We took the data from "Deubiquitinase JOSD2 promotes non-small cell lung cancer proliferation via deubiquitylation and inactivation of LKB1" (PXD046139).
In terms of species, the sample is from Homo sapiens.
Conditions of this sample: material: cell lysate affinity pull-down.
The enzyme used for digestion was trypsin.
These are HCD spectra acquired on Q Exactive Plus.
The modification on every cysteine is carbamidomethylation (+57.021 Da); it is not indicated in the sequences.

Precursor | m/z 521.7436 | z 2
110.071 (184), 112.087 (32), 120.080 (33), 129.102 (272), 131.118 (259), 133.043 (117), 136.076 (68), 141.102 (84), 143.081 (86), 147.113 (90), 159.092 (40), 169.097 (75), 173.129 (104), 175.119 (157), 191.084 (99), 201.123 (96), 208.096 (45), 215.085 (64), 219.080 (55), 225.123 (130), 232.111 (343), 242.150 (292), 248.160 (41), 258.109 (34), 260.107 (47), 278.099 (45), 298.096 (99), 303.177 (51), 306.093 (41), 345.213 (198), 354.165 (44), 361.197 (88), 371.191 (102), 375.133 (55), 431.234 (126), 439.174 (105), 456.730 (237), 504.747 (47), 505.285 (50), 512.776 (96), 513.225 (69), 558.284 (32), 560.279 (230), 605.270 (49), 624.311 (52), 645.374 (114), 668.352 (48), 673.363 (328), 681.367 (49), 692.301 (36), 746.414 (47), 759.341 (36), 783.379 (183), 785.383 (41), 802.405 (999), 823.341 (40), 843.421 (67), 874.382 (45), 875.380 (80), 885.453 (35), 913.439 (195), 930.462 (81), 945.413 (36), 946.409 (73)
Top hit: CVDWHPTK
How sure: 99%
Not ruled out: none
Modifications: only the fixed ones
Precursor error: +2.3 ppm
Matched intensity: 23%
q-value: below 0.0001
From protein: pre-mRNA 3' end processing protein WDR33 (WDR33, Q9C0J8)
Location: 249-256
Protein's organism: Homo sapiens
Neutral mass: 1041.473 Da
Stretches of unproven order: C1-V2, W4-H5
Peak annotations: 232.111 is a2 | 129.102 is y1-18 | 345.213 is y3 | 110.071 is imm(H) | 783.379 is y6 | 133.043 is a1 | 147.113 is y1 | 513.225 is p-17(2+) | 375.133 is b3 | 668.352 is y5 | 260.107 is b2 | 248.160 is y2 | 159.092 is imm(W)